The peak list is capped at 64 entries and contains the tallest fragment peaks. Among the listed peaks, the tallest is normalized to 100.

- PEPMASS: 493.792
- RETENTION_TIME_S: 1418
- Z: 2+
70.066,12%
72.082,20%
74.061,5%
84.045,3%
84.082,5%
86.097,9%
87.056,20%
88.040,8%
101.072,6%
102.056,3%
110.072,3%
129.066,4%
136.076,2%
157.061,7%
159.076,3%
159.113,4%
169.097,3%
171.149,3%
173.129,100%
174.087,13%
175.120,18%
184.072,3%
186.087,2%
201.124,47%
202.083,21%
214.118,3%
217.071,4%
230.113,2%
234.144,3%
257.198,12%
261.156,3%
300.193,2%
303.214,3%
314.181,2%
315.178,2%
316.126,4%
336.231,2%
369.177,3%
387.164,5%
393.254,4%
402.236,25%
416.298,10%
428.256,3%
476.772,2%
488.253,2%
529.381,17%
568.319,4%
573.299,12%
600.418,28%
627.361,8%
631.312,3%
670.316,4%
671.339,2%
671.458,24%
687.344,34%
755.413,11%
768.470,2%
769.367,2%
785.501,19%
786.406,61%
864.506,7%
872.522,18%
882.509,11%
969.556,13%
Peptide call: NSNAAIIKR
Match confidence: almost certain, 99%
Molecular formula: C41H75N15O13 | From protein: General transcription factor IIH subunit 1 (GTF2H1, P32780) | Order taken from the database: none
Peaks accounted for: imm. K-17 84.082, imm. L/I 86.097, a1 87.056, a2 174.087, y1 175.120, b2-18 184.072, b2 202.083, y2 303.214, b3 316.126, y6(2+) 336.231, b4 387.164, y7(2+) 393.254, y3 416.298, y8-17(2+) 428.256, y4 529.381, y5 600.418, y6 671.458, y7-17 768.470, y7 785.501, y8 872.522

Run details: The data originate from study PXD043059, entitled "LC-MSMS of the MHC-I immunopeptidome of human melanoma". The sample was prepared from Homo sapiens. The peptides were analyzed without enzymatic digestion. The mass spectrometer used for acquisition was orbitrap.